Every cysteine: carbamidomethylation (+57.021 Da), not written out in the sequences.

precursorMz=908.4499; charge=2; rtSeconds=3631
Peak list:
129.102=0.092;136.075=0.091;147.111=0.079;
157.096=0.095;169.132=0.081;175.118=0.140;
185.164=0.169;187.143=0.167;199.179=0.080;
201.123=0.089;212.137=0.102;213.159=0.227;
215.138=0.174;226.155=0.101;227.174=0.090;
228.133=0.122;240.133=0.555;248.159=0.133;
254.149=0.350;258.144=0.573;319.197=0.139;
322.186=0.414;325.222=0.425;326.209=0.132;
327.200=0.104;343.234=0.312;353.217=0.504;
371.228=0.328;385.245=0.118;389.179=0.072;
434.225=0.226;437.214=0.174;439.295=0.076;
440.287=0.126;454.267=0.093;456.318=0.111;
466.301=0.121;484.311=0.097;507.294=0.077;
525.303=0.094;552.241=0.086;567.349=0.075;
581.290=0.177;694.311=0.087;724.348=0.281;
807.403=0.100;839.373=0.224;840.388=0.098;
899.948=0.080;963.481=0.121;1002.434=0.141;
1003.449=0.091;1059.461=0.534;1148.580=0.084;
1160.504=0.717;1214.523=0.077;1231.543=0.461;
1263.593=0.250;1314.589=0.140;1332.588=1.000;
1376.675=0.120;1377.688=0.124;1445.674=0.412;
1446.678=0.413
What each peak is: 147.11: y(1) +K | 248.16: y(2) +T | 319.20: y(3) +A | 434.23: y(4) +D | 581.29: y(5) +F | 724.35: y(6) +E[+14.0157] | 839.37: y(7) +D | 1002.43: y(8) +Y | 1059.46: y(9) +G | 1160.50: y(10) +T | 1231.54: y(11) +A | 1332.59: y(12) +T | 1445.67: y(13) +I | 157.10: b(2) +VG | 258.14: b(3) +T | 371.23: b(4) +I | 484.31: b(5) +I | 1214.52: y(11)-NH3 | 1314.59: y(12)-H2O | 240.13: b(3)-H2O | 353.22: b(4)-H2O | 466.30: b(5)-H2O | 567.35: b(6)-H2O | 129.10: a(2) | 343.23: a(4) | 456.32: a(5) | 187.14: TI-CO internal | 199.18: II-CO internal | 215.14: TI internal | 227.17: II internal | 385.25: GTII internal | 136.08: immonium Y | 1446.68: y(13) M+1
Shortlist:
  VGTIITATGYDE[+14.0157]FDATK - 0.90
Mods: methylation on E12; Formula: C81H126N18O29; Calculated mass: 1814.8938 Da; Matched intensity: 66%; Bonds covered: 15 of 16; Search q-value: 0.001; Taxon: Methanococcus maripaludis; Neutral mass: 1814.885 Da; Stretches of unproven order: V1-G2

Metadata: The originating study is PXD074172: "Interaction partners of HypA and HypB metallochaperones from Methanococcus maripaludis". Organism of origin: Methanococcus maripaludis. Proteins were digested with trypsin. Run on Orbitrap Fusion Lumos.